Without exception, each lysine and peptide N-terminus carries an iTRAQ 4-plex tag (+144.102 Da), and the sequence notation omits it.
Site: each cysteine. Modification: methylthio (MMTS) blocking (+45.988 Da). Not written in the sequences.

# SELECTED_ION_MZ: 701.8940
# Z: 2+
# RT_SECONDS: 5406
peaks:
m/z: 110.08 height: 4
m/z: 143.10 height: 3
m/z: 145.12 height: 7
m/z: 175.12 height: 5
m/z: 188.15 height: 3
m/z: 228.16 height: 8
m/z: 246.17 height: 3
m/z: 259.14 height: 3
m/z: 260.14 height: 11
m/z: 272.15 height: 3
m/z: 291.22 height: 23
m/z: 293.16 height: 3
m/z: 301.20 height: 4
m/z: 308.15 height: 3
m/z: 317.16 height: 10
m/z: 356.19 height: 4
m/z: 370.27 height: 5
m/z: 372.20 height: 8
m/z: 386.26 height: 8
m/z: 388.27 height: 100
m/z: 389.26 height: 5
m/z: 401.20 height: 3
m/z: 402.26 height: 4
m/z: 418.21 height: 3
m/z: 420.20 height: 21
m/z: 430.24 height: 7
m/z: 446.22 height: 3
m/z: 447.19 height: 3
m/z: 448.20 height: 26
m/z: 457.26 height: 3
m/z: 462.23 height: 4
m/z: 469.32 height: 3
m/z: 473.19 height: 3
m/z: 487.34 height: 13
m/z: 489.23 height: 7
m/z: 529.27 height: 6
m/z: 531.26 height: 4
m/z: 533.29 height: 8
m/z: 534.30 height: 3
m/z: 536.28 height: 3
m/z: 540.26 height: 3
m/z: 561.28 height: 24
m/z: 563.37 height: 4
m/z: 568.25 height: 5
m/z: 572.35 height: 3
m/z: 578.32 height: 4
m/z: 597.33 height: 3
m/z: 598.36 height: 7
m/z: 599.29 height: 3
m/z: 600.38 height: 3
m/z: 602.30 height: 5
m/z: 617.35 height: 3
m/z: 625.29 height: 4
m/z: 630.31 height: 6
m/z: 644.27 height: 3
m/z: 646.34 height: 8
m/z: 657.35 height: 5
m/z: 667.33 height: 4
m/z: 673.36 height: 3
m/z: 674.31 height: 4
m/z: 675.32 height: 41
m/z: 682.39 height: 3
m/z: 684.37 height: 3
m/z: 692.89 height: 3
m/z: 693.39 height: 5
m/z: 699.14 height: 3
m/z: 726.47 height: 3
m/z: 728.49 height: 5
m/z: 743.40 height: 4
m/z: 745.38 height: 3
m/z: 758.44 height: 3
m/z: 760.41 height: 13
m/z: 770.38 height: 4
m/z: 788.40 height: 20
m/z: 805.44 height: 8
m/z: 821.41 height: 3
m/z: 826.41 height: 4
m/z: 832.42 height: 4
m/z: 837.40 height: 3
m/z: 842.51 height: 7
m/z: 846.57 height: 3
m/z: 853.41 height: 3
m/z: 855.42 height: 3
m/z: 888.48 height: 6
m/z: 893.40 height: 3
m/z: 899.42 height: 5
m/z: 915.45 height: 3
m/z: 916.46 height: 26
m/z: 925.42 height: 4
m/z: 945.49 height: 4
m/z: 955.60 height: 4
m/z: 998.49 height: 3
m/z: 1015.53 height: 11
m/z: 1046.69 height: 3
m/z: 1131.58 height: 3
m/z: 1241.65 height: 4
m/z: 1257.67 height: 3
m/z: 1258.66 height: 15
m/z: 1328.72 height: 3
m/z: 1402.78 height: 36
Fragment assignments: 291.22 = y1 +K | 388.27 = y2 +P | 487.34 = y3 +V | 728.49 = y5 +LQ | 842.51 = y6 +N | 955.60 = y7 +L | 572.35 = y9²⁺ +GM | 260.14 = b1 +D | 317.16 = b2 +G | 448.20 = b3 +M | 561.28 = b4 +L | 675.32 = b5 +N | 788.40 = b6 +L | 916.46 = b7 +Q | 1015.53 = b8 +V | 598.36 = y4-NH3 | 899.42 = b7-NH3 | 998.49 = b8-NH3 | 420.20 = a3 | 533.29 = a4 | 692.89 = precursor-H2O²⁺ | 693.39 = precursor-NH3²⁺ | 356.19 = int NLQ
Likeliest peptide: DGMLNLQVPK
Probability: 0.99
Mods: only the fixed ones
Chemical formula: C56[13C]6H107N15[15N]2O17S
Matched intensity: 52%
Bonds covered: 9 of 9
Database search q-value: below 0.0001
Protein match: Hsp20/alpha crystallin family protein (DN052_15375, A0A2W1KDV3)
Location: 122-131
Protein's organism: Acidithiobacillus ferrooxidans
Precursor neutral mass: 1401.773 Da
Order not fixed by the main ion series: none

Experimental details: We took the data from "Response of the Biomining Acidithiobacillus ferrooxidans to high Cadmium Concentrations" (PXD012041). The sample analysed here came from Acidithiobacillus ferrooxidans ATCC 53993. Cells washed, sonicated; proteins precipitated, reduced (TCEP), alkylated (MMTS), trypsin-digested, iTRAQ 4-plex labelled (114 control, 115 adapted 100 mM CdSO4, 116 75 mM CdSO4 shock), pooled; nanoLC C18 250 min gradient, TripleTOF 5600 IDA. Sample details: strain: ATCC 53993; material: cells; itraq mix: control (114), adapted to 100 mM CdSO4 (115), 60 min shock in 75 mM CdSO4 (116). Cleaved with trypsin. Data acquired on TripleTOF 5600.